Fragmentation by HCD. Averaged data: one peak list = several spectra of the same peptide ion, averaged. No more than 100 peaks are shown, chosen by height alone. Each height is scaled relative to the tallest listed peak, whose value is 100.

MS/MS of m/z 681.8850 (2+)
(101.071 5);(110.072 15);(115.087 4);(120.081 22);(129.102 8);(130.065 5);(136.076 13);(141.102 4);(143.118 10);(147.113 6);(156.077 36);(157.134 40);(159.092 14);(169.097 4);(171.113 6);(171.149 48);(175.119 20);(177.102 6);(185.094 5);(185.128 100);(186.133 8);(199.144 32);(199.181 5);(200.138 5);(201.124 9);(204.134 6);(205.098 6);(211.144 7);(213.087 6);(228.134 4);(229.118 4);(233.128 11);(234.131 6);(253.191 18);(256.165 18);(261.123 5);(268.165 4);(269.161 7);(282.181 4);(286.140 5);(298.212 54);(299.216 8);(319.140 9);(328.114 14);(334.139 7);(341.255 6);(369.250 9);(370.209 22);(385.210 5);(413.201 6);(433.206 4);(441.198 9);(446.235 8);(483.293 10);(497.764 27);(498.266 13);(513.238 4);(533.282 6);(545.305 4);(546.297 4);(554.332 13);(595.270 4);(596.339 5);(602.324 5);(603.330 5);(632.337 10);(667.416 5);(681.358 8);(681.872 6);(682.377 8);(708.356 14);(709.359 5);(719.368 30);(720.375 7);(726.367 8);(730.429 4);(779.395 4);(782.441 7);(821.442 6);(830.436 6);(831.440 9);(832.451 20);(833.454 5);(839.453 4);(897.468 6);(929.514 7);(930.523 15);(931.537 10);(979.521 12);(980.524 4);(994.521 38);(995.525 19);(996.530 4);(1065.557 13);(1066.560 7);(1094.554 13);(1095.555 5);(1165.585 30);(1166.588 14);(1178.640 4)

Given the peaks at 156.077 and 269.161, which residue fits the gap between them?
With a residue mass of 113.084, leucine or isoleucine (L/I) matches the gap of 113.084.

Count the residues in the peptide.
Peptide length = 13 residues.

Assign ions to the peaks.
y1 +H 156.077, y2 +L 269.161, y3 +T 370.209, y4 +I 483.293, y5 +A 554.332, y6 +I 667.416, y7 +D 782.441, y8 +D 897.468, y9 +P 994.521, y9++ 497.764, y10 +A 1065.557, y10++ 533.282, y11 +I 1178.640, b2 +IA 185.128, b3 +I 298.212, b4 +A 369.250, a2 157.134, a4 341.255, internal AIA 256.165, internal IAP 282.181, internal PDD 328.114, internal PDDI 441.198, immonium H 110.072, b2 isotope 186.133, b3 isotope 299.216, y9++ isotope 498.266, y9 isotope 995.525, y9 2nd isotope 996.530, y10 isotope 1066.560

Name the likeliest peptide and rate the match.
IAIAPDDIAITLH
Conf.: 99%

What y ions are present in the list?
y1, y2, y3, y4, y5, y6, y7, y8, y9, y10 and y11.